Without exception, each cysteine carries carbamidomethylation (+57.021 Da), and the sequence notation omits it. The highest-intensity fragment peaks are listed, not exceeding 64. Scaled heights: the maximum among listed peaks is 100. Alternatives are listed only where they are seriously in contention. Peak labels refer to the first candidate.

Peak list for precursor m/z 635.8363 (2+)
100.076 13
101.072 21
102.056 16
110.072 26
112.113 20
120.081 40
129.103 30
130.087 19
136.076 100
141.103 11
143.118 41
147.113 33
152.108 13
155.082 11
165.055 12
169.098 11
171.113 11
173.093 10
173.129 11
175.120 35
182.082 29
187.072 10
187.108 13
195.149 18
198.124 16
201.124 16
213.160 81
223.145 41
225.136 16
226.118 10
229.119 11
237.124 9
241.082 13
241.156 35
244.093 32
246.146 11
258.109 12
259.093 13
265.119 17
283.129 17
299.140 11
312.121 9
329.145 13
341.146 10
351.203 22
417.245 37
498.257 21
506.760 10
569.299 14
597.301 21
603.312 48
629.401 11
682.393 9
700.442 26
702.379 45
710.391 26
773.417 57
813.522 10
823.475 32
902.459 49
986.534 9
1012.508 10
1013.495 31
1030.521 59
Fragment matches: 101.072 immonium Q | 102.056 immonium E | 112.113 a(1) | 143.118 int. AV-CO | 171.113 int. AV | 175.120 y(1) | 187.072 int. AD | 201.124 int. DL-CO | 213.160 a(2) | 223.145 b(2)-H2O | 229.119 int. DL | 241.156 b(2) | 258.109 int. QE | 329.145 int. QEA | 351.203 b(3)-H2O | 417.245 y(3) | 498.257 b(4) | 506.760 y(9)-H2O++ | 569.299 b(5) | 603.312 y(5) | 702.379 y(6) | 773.417 y(7) | 902.459 y(8) | 1012.508 y(9)-H2O | 1013.495 y(9)-NH3 | 1030.521 y(9)
Top hit: (+26)-LTQEAVADLER
Probability: 85%
Also possible: anything else - 15%
Modified residues: an acetaldehyde adduct on the N-terminus | Precursor error: +1.2 ppm | Intensity explained: 51% | Bond coverage: 7 of 10

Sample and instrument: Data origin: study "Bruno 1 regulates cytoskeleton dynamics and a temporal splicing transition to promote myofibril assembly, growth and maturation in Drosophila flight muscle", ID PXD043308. The sample originates from Drosophila melanogaster. The proteins had been digested by trypsin. Spectra were recorded on Q Exactive HF using HCD fragmentation.